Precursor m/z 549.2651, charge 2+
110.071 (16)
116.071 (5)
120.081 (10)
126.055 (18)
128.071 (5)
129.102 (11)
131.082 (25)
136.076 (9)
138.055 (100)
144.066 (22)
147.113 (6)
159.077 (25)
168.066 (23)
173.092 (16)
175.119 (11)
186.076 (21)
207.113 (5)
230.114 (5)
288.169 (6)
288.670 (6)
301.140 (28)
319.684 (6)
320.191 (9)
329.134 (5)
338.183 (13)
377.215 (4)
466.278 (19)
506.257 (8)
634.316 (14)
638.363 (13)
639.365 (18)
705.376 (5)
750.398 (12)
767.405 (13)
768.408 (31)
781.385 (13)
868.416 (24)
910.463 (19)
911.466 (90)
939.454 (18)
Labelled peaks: 120.081 = F immonium, 131.082 = a2, 159.077 = b2, 175.119 = y1, 230.114 = b3, 377.215 = y3, 506.257 = y4, 634.316 = y5, 781.385 = y6, 868.416 = y7, 939.454 = y8
Best match: SAASFQETTR
P(correct): 0.99
Modified residues: none
Elemental formula: C45H72N14O18
Calculated mass: 1096.5149 Da
Precursor error: +0.7 ppm
Intensity explained: 22%
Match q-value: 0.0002
Residues whose order the peaks leave open: S1-A2

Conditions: The proteins had been digested by trypsin. Note that fragmentation was by HCD.